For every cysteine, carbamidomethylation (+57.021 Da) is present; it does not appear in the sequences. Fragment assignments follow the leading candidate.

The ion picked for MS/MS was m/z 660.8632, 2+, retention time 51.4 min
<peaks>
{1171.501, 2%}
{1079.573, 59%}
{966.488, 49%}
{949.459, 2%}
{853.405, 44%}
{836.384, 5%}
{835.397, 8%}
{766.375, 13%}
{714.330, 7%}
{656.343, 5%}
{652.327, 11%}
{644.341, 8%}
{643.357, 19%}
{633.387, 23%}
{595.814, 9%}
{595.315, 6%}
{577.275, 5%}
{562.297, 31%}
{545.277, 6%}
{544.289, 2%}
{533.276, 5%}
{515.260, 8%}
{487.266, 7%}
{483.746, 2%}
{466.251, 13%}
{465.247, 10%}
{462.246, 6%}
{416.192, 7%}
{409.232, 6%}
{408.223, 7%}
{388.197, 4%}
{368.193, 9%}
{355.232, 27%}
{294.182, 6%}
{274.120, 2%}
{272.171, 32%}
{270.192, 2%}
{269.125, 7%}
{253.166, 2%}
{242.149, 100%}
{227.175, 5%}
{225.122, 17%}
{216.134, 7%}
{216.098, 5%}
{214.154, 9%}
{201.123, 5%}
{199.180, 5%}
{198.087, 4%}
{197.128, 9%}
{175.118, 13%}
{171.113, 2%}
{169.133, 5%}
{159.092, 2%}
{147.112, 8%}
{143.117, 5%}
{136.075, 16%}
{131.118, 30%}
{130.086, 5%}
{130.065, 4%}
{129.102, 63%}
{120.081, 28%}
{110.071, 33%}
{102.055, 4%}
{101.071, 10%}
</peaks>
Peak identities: 175.118 y_1 | 272.171 y_2 | 409.232 y_3 | 466.251 y_4 | 652.327 y_5 | 766.375 y_6 | 853.405 y_7 | 966.488 y_8 | 483.746 y_8++ | 1079.573 y_9 | 242.149 b_2 | 355.232 b_3 | 835.397 y_7-H2O | 836.384 y_7-NH3 | 949.459 y_8-NH3 | 595.315 y_10-H2O++ | 225.122 b_2-NH3 | 214.154 a_2 | 199.180 int. IL-CO | 201.123 int. LS | 227.175 int. IL | 101.071 immonium Q | 110.071 immonium H | 159.092 immonium W | 595.814 y_10-H2O++ isotope
Best match: IQILSNWGHPR
Estimated confidence: 99%
Not ruled out: nothing close
Modifications: none; Molecular formula: C60H93N19O15; Error: +1.5 ppm; Share of listed intensity explained: 56%; Bonds covered: 9 of 10; Source protein: Sperm-associated antigen 4 protein (SPAG4, Q9NPE6); Position in protein: 401-411; Organism: Homo sapiens; Residues the ladder does not order: I1-Q2

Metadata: Species: Homo sapiens. Sample conditions: material: ejaculated spermatozoa. The peptides come from proteins digested with trypsin. Which fragmentation method? HCD.